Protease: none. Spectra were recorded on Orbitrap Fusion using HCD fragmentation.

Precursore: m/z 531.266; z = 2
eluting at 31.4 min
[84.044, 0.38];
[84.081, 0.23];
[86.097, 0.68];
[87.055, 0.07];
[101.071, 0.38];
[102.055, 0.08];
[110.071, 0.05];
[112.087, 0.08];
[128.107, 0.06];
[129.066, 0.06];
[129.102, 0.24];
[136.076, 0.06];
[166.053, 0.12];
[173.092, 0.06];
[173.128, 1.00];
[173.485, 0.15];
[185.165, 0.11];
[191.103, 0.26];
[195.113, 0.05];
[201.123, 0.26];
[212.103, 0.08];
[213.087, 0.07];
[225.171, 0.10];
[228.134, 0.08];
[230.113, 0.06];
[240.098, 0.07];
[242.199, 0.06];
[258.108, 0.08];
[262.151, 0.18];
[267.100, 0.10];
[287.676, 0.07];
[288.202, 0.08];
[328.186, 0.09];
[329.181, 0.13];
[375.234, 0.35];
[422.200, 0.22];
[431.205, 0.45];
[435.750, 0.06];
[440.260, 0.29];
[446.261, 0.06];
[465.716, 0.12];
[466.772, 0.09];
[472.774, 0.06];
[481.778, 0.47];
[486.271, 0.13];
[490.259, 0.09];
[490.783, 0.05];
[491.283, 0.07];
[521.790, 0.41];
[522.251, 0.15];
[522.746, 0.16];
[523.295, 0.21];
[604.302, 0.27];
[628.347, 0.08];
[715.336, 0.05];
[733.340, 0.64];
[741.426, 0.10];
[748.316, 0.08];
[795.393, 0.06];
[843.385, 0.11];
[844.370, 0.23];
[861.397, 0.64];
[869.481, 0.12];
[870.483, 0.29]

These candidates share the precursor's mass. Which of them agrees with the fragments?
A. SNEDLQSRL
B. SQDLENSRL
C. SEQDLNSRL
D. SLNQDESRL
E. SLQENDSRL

E, peptide SLQENDSRL.

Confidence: secure, 99%
Fragment ions: {"173.128": "a(2)", "86.097": "imm(L/I)", "861.397": "y(7)", "733.340": "y(6)", "431.205": "y(7)²⁺", "84.044": "imm(E-H2O)", "101.071": "imm(Q)", "375.234": "y(3)", "604.302": "y(5)", "201.123": "b(2)", "844.370": "y(7)-NH3", "422.200": "y(7)-H2O²⁺", "522.746": "p-NH3²⁺", "522.251": "p-H2O²⁺", "329.181": "b(3)", "465.716": "b(8)²⁺", "843.385": "y(7)-H2O", "490.259": "y(4)", "112.087": "imm(R-NH3)", "288.202": "y(2)", "258.108": "int. QE", "102.055": "imm(E)", "87.055": "imm(N)", "240.098": "int. QE-H2O", "230.113": "int. QE-CO", "715.336": "y(6)-H2O"}